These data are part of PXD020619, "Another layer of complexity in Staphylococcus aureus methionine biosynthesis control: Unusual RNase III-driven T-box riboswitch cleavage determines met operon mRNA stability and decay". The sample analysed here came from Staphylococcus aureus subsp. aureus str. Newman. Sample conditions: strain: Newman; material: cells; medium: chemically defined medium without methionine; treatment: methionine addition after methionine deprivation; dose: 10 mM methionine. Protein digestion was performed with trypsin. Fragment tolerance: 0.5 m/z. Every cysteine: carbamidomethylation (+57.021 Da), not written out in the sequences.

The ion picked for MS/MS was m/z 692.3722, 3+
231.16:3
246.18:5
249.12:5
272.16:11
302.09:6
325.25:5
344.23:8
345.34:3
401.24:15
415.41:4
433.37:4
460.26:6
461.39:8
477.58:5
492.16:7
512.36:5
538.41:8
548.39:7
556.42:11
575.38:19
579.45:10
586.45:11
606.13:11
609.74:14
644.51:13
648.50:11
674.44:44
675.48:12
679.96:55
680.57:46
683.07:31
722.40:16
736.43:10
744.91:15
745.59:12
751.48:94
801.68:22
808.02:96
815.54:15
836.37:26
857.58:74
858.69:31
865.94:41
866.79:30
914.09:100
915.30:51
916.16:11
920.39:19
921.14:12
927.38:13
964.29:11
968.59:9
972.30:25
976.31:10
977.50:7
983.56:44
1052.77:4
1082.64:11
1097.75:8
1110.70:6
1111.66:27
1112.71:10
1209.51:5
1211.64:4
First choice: FTIVIGDQELENNKIDVK (secure)
Modifications: none
Formula: C92H151N23O31
Calculated mass: 2074.0946 Da
Precursor mass error: +0.1 ppm
Explained intensity: 40%
Taxon: Staphylococcus aureus
Neutral mass: 2074.095 Da
Marked peaks:
| m/z | ion |
|---|---|
| 246.18 | y2+ |
| 249.12 | b2+ |
| 344.23 | b3-H2O+ or y3-NH3+ |
| 401.24 | y10+++ |
| 433.37 | a4+ |
| 461.39 | b4+ |
| 556.42 | b5-H2O+ |
| 609.74 | y16+++ |
| 680.57 | b12++ |
| 751.48 | y13++ |
| 801.68 | b14++ |
| 808.02 | y14++ |
| 857.58 | y15++ |
| 914.09 | y16++ |